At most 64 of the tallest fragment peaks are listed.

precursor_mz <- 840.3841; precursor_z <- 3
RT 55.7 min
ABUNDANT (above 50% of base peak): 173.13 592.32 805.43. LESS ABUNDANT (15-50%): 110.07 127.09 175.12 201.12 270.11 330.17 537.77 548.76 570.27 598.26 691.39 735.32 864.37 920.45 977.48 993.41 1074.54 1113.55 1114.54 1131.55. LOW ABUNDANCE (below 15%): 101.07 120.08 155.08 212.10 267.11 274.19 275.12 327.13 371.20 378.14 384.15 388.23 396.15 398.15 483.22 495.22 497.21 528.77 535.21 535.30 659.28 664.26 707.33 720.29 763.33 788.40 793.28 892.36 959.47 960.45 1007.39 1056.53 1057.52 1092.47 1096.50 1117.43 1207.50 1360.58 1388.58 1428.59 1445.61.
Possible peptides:
- TVEMHHEEVD[-18.0106]QAGPGDNVGFNVR (0.75)
Explained peaks:
173.13 → a2
592.32 → y5
805.43 → y7
1131.55 → y11
1074.54 → y10
201.12 → b2
110.07 → immonium H
977.48 → y9
175.12 → y1
920.45 → y8
691.39 → y6
864.37 → b7
330.17 → b3
993.41 → b8
270.11 → int(PGD)
1114.54 → y11-NH3
570.27 → a5
735.32 → b6
1113.55 → y11-H2O
127.09 → int(GP-CO)
598.26 → b5
537.77 → y10++
396.15 → int(HEE)
1056.53 → y10-H2O
155.08 → int(GP)
384.15 → int(PGDN)
959.47 → y9-H2O
497.21 → b8++
659.28 → b11++
707.33 → a6
763.33 → b14-NH3++
960.45 → y9-NH3
1445.61 → b13
388.23 → y3
483.22 → int(PGDNV)
275.12 → int(HH)
371.20 → y3-NH3
267.11 → int(HE)
212.10 → int(GPG)
788.40 → y7-NH3
1092.47 → b9
274.19 → y2
535.30 → y4
1428.59 → b13-NH3
327.13 → int(GPGD)
535.21 → int(EMHH)
378.14 → int(HEE-H2O)
398.15 → int(EMH)
528.77 → y10-H2O++
101.07 → immonium Q
495.22 → int(HEEV)
1388.58 → b12
120.08 → immonium F

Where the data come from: The sample was taken from Haloferax volcanii. Conditions of this sample: material: cytoplasmic extract, nickel affinity eluate; extract: His6-tag co-affinity isolation, tryptic digest. The digesting enzyme was trypsin. Fragmentation by HCD; spectra measured on LTQ Orbitrap Velos.